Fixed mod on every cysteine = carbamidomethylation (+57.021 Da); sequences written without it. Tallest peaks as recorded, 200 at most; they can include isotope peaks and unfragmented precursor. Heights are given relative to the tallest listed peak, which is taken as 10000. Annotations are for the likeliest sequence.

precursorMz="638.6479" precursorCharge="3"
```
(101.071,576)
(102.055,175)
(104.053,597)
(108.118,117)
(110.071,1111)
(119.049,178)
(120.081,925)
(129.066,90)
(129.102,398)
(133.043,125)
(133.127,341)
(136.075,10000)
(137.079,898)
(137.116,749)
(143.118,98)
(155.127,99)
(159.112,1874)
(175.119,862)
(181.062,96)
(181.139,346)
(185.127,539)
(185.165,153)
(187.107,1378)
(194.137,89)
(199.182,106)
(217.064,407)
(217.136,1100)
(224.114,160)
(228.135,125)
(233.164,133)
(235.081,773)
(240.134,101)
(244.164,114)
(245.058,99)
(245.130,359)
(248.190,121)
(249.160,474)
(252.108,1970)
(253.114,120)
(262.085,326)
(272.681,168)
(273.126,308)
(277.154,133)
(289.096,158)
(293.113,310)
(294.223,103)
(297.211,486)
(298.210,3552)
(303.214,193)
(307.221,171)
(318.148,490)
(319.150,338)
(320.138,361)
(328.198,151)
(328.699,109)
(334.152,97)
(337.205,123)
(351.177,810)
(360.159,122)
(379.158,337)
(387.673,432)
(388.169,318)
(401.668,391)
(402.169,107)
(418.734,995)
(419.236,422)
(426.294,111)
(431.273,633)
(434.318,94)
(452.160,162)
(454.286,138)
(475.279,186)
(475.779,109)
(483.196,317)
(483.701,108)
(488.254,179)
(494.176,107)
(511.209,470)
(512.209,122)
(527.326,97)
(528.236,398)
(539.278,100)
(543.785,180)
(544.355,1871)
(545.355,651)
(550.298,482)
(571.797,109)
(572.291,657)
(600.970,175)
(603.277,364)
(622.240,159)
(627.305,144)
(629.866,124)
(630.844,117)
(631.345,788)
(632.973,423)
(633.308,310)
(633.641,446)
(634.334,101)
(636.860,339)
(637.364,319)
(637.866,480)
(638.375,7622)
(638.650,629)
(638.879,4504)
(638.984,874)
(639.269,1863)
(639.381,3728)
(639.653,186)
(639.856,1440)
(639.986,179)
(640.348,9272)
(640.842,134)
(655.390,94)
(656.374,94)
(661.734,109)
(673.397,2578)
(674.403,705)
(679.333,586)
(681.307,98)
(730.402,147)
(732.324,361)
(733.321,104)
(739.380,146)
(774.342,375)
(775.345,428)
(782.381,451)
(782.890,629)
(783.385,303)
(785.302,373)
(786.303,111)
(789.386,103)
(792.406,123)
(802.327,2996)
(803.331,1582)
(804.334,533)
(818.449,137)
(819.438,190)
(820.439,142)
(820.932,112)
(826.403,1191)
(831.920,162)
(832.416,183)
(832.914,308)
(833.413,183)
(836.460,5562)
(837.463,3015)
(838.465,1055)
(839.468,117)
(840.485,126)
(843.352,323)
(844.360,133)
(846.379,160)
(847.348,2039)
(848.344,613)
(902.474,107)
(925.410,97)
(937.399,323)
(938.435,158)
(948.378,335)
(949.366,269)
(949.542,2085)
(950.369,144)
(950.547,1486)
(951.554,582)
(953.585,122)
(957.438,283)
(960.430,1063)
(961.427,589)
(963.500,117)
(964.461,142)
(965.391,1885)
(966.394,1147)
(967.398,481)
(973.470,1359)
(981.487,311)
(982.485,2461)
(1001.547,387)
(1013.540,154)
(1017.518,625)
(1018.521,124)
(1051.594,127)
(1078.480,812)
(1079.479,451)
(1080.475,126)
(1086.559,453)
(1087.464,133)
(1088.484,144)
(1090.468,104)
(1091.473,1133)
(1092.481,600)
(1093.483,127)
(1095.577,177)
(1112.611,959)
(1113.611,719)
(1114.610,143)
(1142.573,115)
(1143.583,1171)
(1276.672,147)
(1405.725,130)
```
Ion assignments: 101.07 -> imm(Q); 102.06 -> imm(E); 110.07 -> imm(H); 133.04 -> imm(C(cam)); 136.08 -> imm(Y); 137.08 -> imm(Y) isotope; 175.12 -> y1; 224.11 -> a2; 235.08 -> b2-NH3; 249.16 -> internal-YI-CO; 252.11 -> b2; 253.11 -> b2 isotope; 272.68 -> y4^2; 277.15 -> internal-YI; 289.10 -> internal-CQ; 293.11 -> internal-YE; 303.21 -> y2; 320.14 -> b5^2; 328.20 -> y5-H2O^2; 328.70 -> y5-H2O^2 isotope; 334.15 -> b3-NH3; 337.21 -> y5^2; 351.18 -> b3; 401.67 -> b6^2; 402.17 -> b6^2 isotope; 418.73 -> y6^2; 419.24 -> y6^2 isotope; 431.27 -> y3; 452.16 -> internal-CQY; 475.28 -> y7^2; 475.78 -> y7^2 isotope; 483.20 -> b7^2; 483.70 -> b7^2 isotope; 494.18 -> b4-NH3; 511.21 -> b4; 512.21 -> b4 isotope; 527.33 -> y4-NH3; 544.36 -> y4; 545.36 -> y4 isotope; 603.28 -> internal-YYIY; 622.24 -> b5-NH3; 632.97 -> precursor-NH3^3; 633.31 -> precursor-NH3^3 isotope; 633.64 -> precursor-NH3^3 2nd isotope; 638.65 -> precursor^3; 638.98 -> precursor^3 isotope; 655.39 -> y5-H2O; 656.37 -> y5-NH3; 673.40 -> y5; 674.40 -> y5 isotope; 782.38 -> y11^2; 782.89 -> y11^2 isotope; 783.39 -> y11^2 2nd isotope; 785.30 -> b6-NH3; 786.30 -> b6-NH3 isotope; 802.33 -> b6; 803.33 -> b6 isotope; 804.33 -> b6 2nd isotope; 818.45 -> y6-H2O; 819.44 -> y6-NH3; 820.44 -> y6-NH3 isotope; 831.92 -> y12^2; 832.42 -> y12^2 isotope; 832.91 -> y12^2 2nd isotope; 833.41 -> y12^2 3rd isotope; 836.46 -> y6; 837.46 -> y6 isotope; 838.47 -> y6 2nd isotope; 839.47 -> y6 3rd isotope; 937.40 -> a7; 949.54 -> y7; 950.55 -> y7 isotope; 951.55 -> y7 2nd isotope; 965.39 -> b7; 966.39 -> b7 isotope; 967.40 -> b7 2nd isotope; 1078.48 -> b8; 1079.48 -> b8 isotope; 1080.48 -> b8 2nd isotope; 1095.58 -> y8-NH3; 1112.61 -> y8; 1113.61 -> y8 isotope; 1114.61 -> y8 2nd isotope
Sequences that fit:
* NHVCQYYIYELQKR [firm]
Modified residues: only the fixed ones; Chemical formula: C86H128N24O24S; Precursor error: -1.8 ppm; Bond coverage: 12 of 13; Protein match: Structural maintenance of chromosomes protein 4 (SMC4, Q9NTJ3); Residues: 320-333; Organism: Homo sapiens

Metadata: The sample was prepared from Homo sapiens. Sample conditions: extract: whole proteome; method: triplex SILAC (light/medium/heavy), basic reversed-phase fractionation, Q Exactive; silac mix: light lenalidomide 1 uM, medium lenalidomide 10 uM, heavy DMSO; fraction: 10. Digestion protease: trypsin. MS/MS fragmentation: HCD.